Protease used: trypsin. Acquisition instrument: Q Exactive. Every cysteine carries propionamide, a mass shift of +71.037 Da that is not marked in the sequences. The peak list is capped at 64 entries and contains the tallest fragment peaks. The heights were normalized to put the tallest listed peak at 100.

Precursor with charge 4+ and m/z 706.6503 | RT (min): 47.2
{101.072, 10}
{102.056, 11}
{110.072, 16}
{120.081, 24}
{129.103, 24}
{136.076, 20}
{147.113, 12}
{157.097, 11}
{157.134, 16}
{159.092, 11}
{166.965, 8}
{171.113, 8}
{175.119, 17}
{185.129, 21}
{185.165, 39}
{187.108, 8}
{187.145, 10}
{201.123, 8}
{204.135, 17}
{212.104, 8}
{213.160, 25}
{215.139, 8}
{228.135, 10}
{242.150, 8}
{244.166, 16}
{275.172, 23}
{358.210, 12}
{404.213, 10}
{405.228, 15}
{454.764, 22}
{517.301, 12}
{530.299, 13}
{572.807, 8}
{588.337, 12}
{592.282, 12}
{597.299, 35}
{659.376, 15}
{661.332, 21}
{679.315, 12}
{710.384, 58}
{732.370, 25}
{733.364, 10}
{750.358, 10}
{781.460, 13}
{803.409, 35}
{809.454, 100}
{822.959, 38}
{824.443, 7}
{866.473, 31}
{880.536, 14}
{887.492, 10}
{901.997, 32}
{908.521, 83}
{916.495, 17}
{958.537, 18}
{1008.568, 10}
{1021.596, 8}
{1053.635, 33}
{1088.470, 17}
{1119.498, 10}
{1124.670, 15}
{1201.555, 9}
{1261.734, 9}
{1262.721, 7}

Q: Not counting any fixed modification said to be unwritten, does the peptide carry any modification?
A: Nope.

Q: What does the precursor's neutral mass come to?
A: In daltons, 2822.572, from (m/z − 1.00728) × 4.

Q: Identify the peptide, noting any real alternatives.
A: RPEVDLVVIASPNATHAPLALAALEAGK
Est. probability: 99%
Competing matches: -

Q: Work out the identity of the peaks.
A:
102.056  E immonium
110.072  H immonium
129.103  y1-H2O
147.113  y1
157.134  int(IA-CO)
185.129  int(IA)
185.165  int(LV-CO)
187.108  y2-NH3
204.135  y2
212.104  int(PN)
213.160  int(LV)
275.172  y3
404.213  y4
405.228  b7(2+)
454.764  b8(2+)
517.301  y5
588.337  y6
592.282  int(PNATHA)
597.299  b5
659.376  y7
710.384  b6
781.460  a7
809.454  b7
822.959  y17(2+)
866.473  y18(2+)
901.997  y19(2+)
908.521  b8
958.537  y20(2+)
1053.635  y11
1124.670  y12
1261.734  y13

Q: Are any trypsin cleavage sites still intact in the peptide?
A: No site was missed.

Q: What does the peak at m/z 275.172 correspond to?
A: The peak at m/z 275.172 belongs to y3, i.e. the last 3 residues (AGK), charge 1+.

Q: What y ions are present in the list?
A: y1, y2, y3, y4, y5, y6, y7, y11, y12, y13, y17, y18, y19 and y20.